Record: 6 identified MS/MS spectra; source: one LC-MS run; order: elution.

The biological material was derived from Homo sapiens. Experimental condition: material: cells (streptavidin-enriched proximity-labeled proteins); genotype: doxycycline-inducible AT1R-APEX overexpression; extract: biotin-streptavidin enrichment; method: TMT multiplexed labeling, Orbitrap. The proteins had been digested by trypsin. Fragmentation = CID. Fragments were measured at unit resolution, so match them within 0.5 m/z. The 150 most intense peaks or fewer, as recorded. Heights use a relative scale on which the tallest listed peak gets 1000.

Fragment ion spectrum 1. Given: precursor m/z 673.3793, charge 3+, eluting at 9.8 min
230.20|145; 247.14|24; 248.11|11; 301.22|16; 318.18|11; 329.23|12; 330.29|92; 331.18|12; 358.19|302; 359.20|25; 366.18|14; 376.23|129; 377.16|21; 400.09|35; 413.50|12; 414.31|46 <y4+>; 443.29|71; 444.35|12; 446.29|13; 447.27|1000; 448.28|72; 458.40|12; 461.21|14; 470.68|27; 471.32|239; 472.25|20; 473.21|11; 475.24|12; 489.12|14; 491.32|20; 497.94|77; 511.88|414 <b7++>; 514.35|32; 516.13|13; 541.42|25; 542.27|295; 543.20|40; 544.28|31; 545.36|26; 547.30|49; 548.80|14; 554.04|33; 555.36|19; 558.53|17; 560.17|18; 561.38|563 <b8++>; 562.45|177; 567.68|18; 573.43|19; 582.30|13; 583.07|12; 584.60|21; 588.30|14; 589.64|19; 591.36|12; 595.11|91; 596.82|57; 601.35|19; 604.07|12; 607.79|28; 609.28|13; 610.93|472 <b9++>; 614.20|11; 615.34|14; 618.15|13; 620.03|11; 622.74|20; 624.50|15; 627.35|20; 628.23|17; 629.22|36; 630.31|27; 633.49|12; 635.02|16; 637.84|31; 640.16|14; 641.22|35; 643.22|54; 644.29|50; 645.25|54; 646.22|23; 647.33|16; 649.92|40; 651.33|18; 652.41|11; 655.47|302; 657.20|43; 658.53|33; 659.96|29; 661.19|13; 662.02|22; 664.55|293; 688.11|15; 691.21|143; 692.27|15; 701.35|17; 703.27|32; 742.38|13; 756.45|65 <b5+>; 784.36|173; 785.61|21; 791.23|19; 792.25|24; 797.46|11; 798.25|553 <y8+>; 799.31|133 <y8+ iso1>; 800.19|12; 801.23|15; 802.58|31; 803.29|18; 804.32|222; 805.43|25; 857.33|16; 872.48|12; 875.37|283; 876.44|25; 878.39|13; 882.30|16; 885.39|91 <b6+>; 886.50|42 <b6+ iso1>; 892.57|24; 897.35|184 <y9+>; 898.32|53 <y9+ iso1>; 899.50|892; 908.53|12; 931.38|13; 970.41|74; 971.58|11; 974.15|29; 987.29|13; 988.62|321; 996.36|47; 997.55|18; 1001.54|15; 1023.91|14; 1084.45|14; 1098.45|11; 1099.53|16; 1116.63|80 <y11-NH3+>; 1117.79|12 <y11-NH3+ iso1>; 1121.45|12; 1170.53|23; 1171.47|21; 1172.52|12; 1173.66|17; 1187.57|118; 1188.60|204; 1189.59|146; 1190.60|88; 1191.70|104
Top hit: (tmt)-SQVLVEHVVPASEPAAR (prob. 99%)
PTMs: a TMT 6/10/11-plex tag on the N-terminus; Theoretical neutral mass: 2017.1159 Da; Source protein: Protein naked cuticle homolog 2 (NKD2, Q969F2)

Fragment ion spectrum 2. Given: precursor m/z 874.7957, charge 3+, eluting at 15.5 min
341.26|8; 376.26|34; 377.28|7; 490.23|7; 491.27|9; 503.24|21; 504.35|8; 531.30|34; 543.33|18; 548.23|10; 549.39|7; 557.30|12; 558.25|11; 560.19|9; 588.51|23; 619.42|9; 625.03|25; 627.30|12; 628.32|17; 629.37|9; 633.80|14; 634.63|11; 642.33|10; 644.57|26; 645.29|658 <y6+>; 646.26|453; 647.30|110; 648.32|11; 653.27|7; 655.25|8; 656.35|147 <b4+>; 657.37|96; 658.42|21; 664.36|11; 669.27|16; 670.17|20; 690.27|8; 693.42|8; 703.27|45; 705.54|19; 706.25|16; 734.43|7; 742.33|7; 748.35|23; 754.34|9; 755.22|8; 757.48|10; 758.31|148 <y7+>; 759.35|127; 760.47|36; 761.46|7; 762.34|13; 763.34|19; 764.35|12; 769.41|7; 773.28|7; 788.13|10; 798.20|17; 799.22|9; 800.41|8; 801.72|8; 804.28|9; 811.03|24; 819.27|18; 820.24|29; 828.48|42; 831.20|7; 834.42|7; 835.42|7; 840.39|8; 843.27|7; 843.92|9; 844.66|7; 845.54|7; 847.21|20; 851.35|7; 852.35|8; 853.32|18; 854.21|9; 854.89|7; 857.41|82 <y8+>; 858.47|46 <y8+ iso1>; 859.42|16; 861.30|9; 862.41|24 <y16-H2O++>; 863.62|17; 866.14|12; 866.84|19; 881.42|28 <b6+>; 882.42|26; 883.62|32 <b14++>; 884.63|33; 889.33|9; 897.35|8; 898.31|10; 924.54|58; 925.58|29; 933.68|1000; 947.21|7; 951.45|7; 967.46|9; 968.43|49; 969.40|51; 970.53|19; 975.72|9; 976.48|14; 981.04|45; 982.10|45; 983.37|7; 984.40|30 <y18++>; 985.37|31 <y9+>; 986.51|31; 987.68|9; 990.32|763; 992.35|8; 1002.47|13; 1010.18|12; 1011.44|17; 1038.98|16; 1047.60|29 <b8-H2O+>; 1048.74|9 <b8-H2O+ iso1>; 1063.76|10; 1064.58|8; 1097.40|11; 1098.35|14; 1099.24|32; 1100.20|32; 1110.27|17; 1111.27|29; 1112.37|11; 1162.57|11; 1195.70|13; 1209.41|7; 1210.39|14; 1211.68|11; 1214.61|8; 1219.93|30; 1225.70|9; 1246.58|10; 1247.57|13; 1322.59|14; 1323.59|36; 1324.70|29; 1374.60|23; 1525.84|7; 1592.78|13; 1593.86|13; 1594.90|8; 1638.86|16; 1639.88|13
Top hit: (tmt)-AQNLPQSPENTDLQVIPGSQTR (prob. 99%)
PTMs: a TMT 6/10/11-plex tag on the N-terminus; Theoretical neutral mass: 2621.3612 Da; Source protein: Metal transporter CNNM3 (CNNM3, Q8NE01)

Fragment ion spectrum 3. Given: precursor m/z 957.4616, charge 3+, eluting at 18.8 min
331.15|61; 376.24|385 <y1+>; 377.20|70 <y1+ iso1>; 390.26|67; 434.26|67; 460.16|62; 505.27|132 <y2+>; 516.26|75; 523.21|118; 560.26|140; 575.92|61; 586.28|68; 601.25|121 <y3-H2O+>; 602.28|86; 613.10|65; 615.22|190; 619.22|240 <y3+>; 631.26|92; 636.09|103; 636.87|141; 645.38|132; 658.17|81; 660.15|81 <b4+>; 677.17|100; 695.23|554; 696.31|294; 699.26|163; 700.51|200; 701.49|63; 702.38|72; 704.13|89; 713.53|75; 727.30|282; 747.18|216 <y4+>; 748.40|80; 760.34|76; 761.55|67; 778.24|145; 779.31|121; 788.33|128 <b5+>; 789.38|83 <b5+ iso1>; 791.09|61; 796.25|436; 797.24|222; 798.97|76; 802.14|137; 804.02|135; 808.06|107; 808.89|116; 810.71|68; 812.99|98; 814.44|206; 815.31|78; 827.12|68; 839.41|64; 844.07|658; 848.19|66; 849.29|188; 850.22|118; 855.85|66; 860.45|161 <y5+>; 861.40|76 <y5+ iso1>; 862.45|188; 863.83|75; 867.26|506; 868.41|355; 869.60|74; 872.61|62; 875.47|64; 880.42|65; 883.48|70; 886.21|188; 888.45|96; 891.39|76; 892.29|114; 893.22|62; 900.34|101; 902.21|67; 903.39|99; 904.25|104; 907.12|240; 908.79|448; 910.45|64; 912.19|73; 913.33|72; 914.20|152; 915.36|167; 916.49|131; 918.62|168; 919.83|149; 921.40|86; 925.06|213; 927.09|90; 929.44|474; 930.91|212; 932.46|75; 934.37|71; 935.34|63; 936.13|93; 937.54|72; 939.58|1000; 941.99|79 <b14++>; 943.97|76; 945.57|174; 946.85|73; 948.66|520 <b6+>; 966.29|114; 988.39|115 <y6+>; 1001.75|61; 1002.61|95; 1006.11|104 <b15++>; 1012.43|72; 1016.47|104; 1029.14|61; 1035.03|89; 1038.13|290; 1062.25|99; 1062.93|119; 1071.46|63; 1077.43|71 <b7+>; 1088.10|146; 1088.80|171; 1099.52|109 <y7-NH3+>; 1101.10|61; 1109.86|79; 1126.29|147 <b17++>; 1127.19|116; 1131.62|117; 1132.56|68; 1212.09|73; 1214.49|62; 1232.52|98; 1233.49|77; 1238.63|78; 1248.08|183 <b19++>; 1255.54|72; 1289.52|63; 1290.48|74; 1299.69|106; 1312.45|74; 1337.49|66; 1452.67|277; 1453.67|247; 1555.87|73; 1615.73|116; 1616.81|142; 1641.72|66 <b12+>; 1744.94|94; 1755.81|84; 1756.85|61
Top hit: (tmt)-DMLAQC(cam)ESNM(ox)SELQQLQNEK(tmt) (prob. 85%) / none of these (prob. 15%)
PTMs: a TMT 6/10/11-plex tag on the N-terminus, carbamidomethylation on C6, oxidation on M10 and a TMT 6/10/11-plex tag on K20; Theoretical neutral mass: 2869.3662 Da; Source protein: Serine/threonine-protein kinase 10 (STK10, O94804)

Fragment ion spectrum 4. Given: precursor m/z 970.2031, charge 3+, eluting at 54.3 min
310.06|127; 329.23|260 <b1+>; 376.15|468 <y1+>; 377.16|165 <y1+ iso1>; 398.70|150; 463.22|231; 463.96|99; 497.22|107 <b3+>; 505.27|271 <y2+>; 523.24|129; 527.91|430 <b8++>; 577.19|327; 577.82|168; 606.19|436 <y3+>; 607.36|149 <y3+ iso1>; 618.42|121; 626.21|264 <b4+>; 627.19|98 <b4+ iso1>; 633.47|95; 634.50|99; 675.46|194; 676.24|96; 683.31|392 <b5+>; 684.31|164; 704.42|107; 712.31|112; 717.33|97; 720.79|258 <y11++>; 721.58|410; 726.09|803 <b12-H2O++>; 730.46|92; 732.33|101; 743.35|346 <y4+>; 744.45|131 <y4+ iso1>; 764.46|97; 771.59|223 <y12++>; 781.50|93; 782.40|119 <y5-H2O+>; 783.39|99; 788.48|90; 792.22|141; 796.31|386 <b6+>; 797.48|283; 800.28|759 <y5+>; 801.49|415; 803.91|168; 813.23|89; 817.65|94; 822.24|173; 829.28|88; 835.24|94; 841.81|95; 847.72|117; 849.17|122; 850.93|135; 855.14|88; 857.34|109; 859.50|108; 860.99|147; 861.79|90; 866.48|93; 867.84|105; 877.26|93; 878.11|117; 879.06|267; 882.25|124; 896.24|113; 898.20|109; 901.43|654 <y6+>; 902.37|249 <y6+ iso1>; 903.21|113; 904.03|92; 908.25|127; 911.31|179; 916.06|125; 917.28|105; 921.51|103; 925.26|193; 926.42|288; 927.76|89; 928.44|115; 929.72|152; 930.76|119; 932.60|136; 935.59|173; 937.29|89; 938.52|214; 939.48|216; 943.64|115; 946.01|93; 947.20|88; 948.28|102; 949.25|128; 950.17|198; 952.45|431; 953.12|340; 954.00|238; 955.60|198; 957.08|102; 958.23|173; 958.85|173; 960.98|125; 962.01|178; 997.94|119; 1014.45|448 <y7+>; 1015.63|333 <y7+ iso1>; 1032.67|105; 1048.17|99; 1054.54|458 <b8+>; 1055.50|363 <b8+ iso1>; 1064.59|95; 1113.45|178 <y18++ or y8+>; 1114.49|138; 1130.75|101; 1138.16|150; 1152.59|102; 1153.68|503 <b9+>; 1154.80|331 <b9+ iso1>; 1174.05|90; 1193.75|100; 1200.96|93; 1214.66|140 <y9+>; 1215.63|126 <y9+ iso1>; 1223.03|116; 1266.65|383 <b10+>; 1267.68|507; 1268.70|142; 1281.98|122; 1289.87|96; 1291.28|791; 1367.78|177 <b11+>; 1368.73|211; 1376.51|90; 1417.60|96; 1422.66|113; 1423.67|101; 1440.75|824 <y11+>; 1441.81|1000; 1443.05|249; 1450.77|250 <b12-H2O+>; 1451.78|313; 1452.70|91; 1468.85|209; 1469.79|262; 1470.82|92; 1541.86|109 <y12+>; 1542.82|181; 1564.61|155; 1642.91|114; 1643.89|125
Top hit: (tmt)-VPAEGLEEVLTTPETVLTGHTEK(tmt) (prob. 99%)
PTMs: a TMT 6/10/11-plex tag on the N-terminus and a TMT 6/10/11-plex tag on K23; Theoretical neutral mass: 2907.5847 Da; Source protein: Coronin-7 (CORO7, P57737)

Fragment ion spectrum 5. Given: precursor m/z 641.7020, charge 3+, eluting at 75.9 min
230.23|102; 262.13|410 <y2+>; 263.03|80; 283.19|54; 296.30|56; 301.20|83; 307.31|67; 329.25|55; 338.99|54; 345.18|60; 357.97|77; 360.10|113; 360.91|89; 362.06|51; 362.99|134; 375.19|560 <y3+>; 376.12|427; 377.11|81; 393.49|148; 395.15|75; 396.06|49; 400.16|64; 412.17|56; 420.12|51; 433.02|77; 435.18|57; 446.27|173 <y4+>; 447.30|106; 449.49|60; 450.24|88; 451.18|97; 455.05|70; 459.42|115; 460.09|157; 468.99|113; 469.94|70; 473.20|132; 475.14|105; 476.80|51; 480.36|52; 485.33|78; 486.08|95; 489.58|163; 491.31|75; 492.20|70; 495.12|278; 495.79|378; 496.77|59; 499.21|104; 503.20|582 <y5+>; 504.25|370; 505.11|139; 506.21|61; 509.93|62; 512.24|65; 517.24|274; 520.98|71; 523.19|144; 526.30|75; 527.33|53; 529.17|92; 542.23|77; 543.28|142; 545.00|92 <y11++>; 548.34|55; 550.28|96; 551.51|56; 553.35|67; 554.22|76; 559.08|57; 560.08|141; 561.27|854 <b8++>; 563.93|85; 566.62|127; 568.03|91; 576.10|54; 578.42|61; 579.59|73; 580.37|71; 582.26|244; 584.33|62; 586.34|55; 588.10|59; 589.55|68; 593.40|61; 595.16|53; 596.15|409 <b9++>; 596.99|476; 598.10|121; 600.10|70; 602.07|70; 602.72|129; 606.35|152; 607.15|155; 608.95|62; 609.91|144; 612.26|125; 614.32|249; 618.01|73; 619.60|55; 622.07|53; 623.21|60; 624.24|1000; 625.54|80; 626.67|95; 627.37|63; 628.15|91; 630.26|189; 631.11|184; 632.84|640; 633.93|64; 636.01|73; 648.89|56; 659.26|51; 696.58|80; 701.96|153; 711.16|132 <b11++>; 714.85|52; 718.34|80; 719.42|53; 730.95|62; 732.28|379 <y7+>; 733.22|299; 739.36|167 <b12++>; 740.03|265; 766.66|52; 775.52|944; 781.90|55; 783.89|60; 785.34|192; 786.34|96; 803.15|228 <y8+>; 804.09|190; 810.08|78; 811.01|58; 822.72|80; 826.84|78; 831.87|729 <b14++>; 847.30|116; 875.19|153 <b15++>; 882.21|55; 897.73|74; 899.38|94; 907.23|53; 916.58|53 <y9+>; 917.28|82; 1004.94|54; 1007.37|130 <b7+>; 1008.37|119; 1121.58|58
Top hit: (tmt)-FLTMLTAIATQGAISR (prob. 99%)
PTMs: a TMT 6/10/11-plex tag on the N-terminus; Theoretical neutral mass: 1922.0862 Da; Source protein: Neuropilin-2 (NRP2, O60462)

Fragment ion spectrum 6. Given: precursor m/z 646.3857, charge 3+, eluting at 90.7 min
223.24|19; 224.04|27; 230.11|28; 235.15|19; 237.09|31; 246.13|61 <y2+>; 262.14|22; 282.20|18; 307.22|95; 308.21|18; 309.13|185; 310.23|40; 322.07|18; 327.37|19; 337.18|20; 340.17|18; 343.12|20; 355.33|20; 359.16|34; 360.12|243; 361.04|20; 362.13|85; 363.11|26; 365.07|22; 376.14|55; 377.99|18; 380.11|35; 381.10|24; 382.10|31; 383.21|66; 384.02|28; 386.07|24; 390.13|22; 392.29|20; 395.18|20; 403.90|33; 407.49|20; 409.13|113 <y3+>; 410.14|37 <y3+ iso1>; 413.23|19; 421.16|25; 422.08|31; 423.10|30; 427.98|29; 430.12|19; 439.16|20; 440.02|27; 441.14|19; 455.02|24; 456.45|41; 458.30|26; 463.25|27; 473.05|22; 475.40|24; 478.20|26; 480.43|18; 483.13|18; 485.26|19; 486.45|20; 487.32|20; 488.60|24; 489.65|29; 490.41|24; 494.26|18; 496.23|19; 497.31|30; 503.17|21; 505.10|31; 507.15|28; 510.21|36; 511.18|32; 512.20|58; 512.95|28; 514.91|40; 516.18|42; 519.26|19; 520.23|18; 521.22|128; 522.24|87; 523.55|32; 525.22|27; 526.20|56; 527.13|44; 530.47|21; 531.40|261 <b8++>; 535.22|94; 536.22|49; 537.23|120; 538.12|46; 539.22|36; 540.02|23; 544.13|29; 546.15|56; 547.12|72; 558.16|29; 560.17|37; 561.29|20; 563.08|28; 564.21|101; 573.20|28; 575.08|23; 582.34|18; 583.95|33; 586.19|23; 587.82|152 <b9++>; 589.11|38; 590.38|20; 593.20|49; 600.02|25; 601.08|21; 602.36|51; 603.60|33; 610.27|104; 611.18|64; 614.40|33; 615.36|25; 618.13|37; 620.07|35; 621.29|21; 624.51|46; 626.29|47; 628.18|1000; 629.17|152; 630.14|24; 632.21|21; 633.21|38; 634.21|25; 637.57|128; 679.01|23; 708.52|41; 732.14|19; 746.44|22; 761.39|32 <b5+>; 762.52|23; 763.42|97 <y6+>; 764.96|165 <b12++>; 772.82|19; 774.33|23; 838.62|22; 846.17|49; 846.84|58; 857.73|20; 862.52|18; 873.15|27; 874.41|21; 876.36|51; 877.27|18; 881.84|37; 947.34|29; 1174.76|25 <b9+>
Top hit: (tmt)-LATFVTQALIQLYAR (prob. 90%)
PTMs: a TMT 6/10/11-plex tag on the N-terminus; Theoretical neutral mass: 1936.1349 Da; Source protein: Exportin-7 (XPO7, Q9UIA9)